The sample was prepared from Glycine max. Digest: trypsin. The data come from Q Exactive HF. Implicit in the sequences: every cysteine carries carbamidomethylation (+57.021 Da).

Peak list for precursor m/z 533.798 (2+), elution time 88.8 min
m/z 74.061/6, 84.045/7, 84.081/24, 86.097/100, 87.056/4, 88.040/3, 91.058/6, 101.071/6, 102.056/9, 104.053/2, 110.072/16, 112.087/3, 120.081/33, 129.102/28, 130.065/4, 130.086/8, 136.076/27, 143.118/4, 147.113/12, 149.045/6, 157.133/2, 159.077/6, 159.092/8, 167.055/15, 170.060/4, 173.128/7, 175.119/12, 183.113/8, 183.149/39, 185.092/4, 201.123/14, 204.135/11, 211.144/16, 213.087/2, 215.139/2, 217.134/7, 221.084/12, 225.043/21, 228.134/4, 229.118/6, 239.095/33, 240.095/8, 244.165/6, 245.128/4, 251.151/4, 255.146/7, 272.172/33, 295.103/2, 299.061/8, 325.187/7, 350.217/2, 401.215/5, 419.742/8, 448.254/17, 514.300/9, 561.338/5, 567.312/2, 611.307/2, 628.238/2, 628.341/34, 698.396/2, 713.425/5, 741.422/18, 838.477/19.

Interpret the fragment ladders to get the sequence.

Charge 2+ and m/z 533.798 put the neutral mass of the precursor at 1065.581 Da.

y series, reading in from the C-terminus, initial value water plus a proton (19.018):
y1 175.119: +156.101 = R
y2 272.172: +97.053 = P
y3 401.215: +129.043 = E
y4 514.300: +113.085 = L/I
y5 628.341: +114.041 = N
y6 741.422: +113.081 = L/I
y7 838.477: +97.055 = P
Gap between the last y ion and the whole peptide (MH+): 228.11 = tentatively D + L/I, or E + V, or M + P, order unknown

That gives <228.11>PLNLEPR; these steps do not settle the rest. L stands for leucine or isoleucine, which have the same mass.

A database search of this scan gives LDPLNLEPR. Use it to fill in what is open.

The gap of 228.11 is LD, calculated 228.111.
Calculated mass 1065.582 Da; observed 1065.581 Da.

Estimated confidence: almost certain, 99%
Annotation: imm(L/I) at 86.10, y(5) at 628.34, y(2) at 272.17, y(7) at 838.48, y(6) at 741.42, a(2) at 201.12, y(1) at 175.12, y(4) at 514.30, imm(E) at 102.06, y(7)^2 at 419.74, y(2)-NH3 at 255.15, imm(E-H2O) at 84.05, PLN internal at 325.19, b(2) at 229.12, y(3) at 401.22, imm(N) at 87.06, imm(R-NH3) at 112.09, imm(D) at 88.04, PLNLE internal at 567.31